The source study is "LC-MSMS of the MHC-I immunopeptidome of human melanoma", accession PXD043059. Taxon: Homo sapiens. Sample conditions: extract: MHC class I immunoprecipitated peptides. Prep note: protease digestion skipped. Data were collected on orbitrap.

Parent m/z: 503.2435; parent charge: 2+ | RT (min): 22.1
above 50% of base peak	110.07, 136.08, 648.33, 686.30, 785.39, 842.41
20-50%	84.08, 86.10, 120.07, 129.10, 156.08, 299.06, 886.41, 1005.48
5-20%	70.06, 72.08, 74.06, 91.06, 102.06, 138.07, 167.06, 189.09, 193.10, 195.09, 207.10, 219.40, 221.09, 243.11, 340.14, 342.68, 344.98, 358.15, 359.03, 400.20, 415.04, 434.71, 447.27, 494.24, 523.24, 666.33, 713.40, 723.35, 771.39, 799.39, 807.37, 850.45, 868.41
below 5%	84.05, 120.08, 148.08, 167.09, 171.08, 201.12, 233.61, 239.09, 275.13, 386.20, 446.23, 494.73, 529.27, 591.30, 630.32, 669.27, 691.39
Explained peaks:
120.07 y1
207.10 y2
591.30 y5
648.33 y6
785.39 y7
842.41 y8
221.09 b2
358.15 b3
686.30 b6
799.39 b7
400.20 b7^2+
886.41 b8
102.06 y1-18
189.09 y2-18
630.32 y6-18
340.14 b3-18
669.27 b6-17
868.41 b8-18
434.71 b8-18^2+
193.10 a2
771.39 a7
494.24 precursor-18^2+
494.73 precursor-17^2+
1005.48 precursor
167.09 GH-28 internal
195.09 GH internal
201.12 IS internal
74.06 T immonium
86.10 L/I immonium
110.07 H immonium
136.08 Y immonium
Top candidate: YGHGRDIST 99%
Modifications: none
Elemental formula: C42H64N14O15
Error: +4.9 ppm
Matched intensity: 68%
Bonds covered: 7 of 8
Protein: YLP motif-containing protein 1 (YLPM1, P49750)
Protein positions: 1642-1650
Order not fixed by the main ion series: R5-D6